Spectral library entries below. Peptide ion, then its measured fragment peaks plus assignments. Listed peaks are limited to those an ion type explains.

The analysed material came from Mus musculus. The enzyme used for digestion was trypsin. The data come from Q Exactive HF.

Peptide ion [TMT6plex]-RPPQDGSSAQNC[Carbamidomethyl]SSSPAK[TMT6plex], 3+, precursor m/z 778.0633
[
(133.043, 6%) imm. C(cam)
(230.170, 74%) whole tag
(272.686, 8%) y3++
(376.276, 70%) y1
(386.271, 39%) b1
(412.235, 56%) b5++
(447.313, 39%) y2
(527.778, 6%) b8++
(544.366, 100%) y3
(563.296, 9%) b9++
(627.326, 28%) b10++
(631.398, 38%) y4
(684.346, 6%) b11++
(691.409, 6%) b4-NH3
(718.431, 29%) y5
(805.462, 8%) y6
(823.463, 37%) b5
(1097.591, 8%) a9
(1125.583, 6%) b9
]
Match probability: 0.99

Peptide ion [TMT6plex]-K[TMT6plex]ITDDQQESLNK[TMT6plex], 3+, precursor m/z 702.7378
[
(230.170, 100%) whole tag
(294.217, 5%) b1++
(376.276, 27%) y1
(458.796, 22%) b4++
(473.292, 6%) y2-NH3
(490.319, 14%) y2
(507.304, 3%) b5-H2O++
(516.310, 52%) b5++
(580.339, 3%) b6++
(587.427, 7%) b1
(603.403, 6%) y3
(644.369, 9%) b7++
(690.435, 14%) y4
(743.401, 5%) b9-H2O++
(819.475, 7%) y5
(1031.613, 7%) b5
]
Match probability: 0.99

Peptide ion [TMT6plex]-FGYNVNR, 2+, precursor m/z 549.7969
[
(120.081, 7%) imm. F
(136.076, 12%) imm. Y
(158.092, 14%) y1-NH3
(175.119, 54%) y1
(230.170, 100%) whole tag
(272.135, 7%) y2-NH3
(335.135, 4%) int. GYN
(349.244, 4%) a1
(377.238, 6%) b1
(434.260, 13%) b2
(485.246, 4%) y4-NH3
(569.329, 5%) a3
(597.323, 12%) b3
(683.372, 4%) a4
(711.366, 20%) b4
(722.357, 5%) y6
]
Match probability: 0.95

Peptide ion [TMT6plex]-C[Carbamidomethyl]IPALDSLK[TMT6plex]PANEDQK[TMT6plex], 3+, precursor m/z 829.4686
[
(141.102, 4%) int. PA-CO
(169.097, 6%) int. PA
(230.170, 100%) whole tag
(282.181, 4%) int. IPA
(362.206, 33%) a1
(376.276, 11%) y1
(390.200, 95%) b1
(397.208, 7%) int. PALD
(475.290, 26%) a2
(484.240, 2%) int. PALDS
(486.324, 3%) y2-H2O
(487.308, 7%) y2-NH3
(503.285, 37%) b2
(504.334, 35%) y2
(527.210, 2%) int. PANED
(558.381, 7%) int. SLK[TMT6plex]
(619.361, 8%) y3
(643.380, 3%) a4
(671.375, 9%) b4
(694.401, 3%) y8++
(728.933, 8%) b9++
(748.403, 4%) y4
(784.459, 4%) b5
(794.459, 9%) y10++
(862.446, 5%) y5
(899.485, 14%) b6
(933.483, 4%) y6
(986.517, 6%) b7
(992.031, 2%) b14++
(992.561, 6%) y14++
(1012.525, 2%) y7-H2O
(1013.510, 3%) y7-NH3
(1030.536, 38%) y7
(1099.601, 3%) b8
]
Match probability: 0.99

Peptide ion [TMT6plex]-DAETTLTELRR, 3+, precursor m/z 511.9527
[
(157.108, 7%) y1-H2O
(158.092, 14%) y1-NH3
(175.119, 100%) y1
(201.087, 8%) int. AE
(203.103, 5%) int. TT
(222.656, 11%) y3++
(230.170, 87%) whole tag
(231.098, 9%) int. ET
(345.197, 40%) b1
(388.239, 12%) a2
(416.234, 37%) b2
(427.278, 13%) y3-NH3
(517.282, 16%) a3
(545.277, 54%) b3
(556.321, 10%) y4-NH3
(595.331, 8%) y10++
(618.330, 7%) a4
(628.314, 20%) b4-H2O
(646.324, 22%) b4
(657.368, 22%) y5-NH3
(674.395, 5%) y5
(719.381, 7%) a5
(729.362, 16%) b5-H2O
(747.372, 17%) b5
(770.452, 7%) y6-NH3
]
Match probability: 0.99